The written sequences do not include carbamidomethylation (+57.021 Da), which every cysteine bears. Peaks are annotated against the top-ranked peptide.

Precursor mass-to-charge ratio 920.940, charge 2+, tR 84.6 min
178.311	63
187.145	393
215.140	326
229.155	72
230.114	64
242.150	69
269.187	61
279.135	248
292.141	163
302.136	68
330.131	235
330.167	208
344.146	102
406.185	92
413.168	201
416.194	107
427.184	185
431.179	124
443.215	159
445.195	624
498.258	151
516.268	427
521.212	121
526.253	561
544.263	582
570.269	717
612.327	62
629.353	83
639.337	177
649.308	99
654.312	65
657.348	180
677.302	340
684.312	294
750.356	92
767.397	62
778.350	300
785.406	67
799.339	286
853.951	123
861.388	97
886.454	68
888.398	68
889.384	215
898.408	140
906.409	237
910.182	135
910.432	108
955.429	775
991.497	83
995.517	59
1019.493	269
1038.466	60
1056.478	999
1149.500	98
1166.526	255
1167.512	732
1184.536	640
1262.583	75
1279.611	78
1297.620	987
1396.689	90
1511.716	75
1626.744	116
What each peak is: 187.145 a2+; 215.140 b2+; 230.114 internal-QT; 242.150 internal-IQ; 279.135 y2+; 292.141 internal-PGH; 330.131 internal-DDV; 330.167 b3+; 344.146 internal-LDD; 406.185 internal-NPGH; 416.194 y3+; 427.184 b4-H2O+; 443.215 internal-LDDV; 445.195 b4+; 516.268 a5+; 526.253 b5-H2O+; 544.263 b5+; 570.269 y5+; 629.353 a6+; 639.337 b6-H2O+; 649.308 y12++; 657.348 b6+; 684.312 y6+; 767.397 b7-H2O+; 785.406 b7+; 799.339 y7+; 886.454 b8+; 898.408 y8+; 955.429 y9+; 1038.466 y10-H2O+; 1056.478 y10+; 1166.526 y11-H2O+; 1167.512 y11-NH3+; 1184.536 y11+; 1279.611 y12-H2O+; 1297.620 y12+; 1396.689 y13+; 1511.716 y14+; 1626.744 y15+
Proposed sequence: TLDDVIQTGVDNPGHPY
How sure: 99%
PTMs: none; Theoretical neutral mass: 1839.8639 Da; Intensity explained: 78%; Backbone bonds with an ion: 13 of 16; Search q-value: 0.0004; From protein: Creatine kinase B-type (CKB, P12277); Position in protein: 52-68; Precursor neutral mass: 1839.865 Da; Residues whose order the peaks leave open: T1-L2, P13-G14, P16-Y17

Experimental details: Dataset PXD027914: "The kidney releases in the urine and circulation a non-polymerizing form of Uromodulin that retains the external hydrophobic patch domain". Material from Homo sapiens was analysed. The study asks whether a non-polymerizing form of uromodulin that keeps the external hydrophobic patch (THP+EHP) exists in urine and serum. Uromodulin was immunoprecipitated from human urine (after removing polymerizing THP) or from serum and digested with trypsin or chymotrypsin to map its C terminus by LC-MS/MS with different fragmentation modes. Recorded for this sample: method: Orbitrap Fusion Lumos, chymotrypsin digest, EThcD. Proteins were proteolysed with chymotrypsin. For these spectra the fragmentation method was HCD.